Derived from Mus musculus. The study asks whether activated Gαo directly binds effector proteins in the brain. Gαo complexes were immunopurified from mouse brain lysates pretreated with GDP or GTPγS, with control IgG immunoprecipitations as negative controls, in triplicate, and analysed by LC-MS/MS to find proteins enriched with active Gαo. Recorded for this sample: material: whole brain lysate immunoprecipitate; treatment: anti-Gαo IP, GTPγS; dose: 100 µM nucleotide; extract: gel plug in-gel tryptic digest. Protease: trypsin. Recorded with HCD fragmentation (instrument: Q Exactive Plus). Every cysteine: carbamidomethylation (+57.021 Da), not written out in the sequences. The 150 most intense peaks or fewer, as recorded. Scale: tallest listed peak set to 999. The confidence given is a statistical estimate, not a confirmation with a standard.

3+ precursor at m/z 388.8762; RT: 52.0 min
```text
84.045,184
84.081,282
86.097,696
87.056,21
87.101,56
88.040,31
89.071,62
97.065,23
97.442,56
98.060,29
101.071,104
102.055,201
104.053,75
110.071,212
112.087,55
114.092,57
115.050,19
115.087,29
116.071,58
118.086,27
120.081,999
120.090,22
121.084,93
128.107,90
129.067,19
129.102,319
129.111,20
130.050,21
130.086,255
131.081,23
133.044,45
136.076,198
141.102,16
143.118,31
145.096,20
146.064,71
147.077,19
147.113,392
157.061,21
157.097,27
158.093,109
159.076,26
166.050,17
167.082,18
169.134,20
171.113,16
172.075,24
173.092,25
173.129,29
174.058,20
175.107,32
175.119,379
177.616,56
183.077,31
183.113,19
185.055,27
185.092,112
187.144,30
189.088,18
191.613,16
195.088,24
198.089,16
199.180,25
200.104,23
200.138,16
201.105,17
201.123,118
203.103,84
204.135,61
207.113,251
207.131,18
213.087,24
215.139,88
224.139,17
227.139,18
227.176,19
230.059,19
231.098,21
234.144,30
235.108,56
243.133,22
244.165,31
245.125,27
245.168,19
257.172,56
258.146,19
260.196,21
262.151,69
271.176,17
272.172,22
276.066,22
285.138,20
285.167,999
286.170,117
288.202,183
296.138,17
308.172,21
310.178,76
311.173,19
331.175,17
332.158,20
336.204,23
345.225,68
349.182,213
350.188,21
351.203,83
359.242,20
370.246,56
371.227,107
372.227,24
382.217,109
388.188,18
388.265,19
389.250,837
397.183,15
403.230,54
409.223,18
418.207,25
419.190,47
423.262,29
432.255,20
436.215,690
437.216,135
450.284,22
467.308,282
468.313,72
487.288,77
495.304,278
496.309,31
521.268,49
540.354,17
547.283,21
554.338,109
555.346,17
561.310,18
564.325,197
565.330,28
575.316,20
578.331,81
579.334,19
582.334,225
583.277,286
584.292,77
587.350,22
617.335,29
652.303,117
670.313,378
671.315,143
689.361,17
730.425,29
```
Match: R[Methyl]GGPISFSSSR
Probability correct: 0.85
Formula: C49H81N17O16
Precursor mass error: +1.8 ppm
Explained intensity: 54%
Bonds covered: 8 of 10
Assignments: y1 at 175.119 | y2 at 262.151 | y3 at 349.182 | y4 at 436.215 | y5 at 583.277 | y6 at 670.313 | b3 at 285.167 | b4 at 382.217 | b4^2 at 191.613 | b5 at 495.304 | b6 at 582.334 | y1-17 at 158.093 | y2-17 at 245.125 | y3-18 at 331.175 | y3-17 at 332.158 | y4-18 at 418.207 | y4-17 at 419.190 | y6-18 at 652.303 | b6-18 at 564.325 | a3 at 257.172 | a5 at 467.308 | a6 at 554.338 | int(GG-28) at 87.056 | int(GG) at 115.050 | int(IS-28) at 173.129 | int(IS-18) at 183.113 | int(IS) at 201.123 | int(SF-28) at 207.113 | int(SF) at 235.108 | imm L/I at 86.097 | imm R-17 at 112.087 | imm F at 120.081 | imm L/I isotope at 87.101 | imm F isotope at 121.084 | b3 isotope at 286.170 | y3 isotope at 350.188 | y4 isotope at 437.216 | a5 isotope at 468.313 | b5 isotope at 496.309 | a6 isotope at 555.346 | b6-18 isotope at 565.330 | y6 isotope at 671.315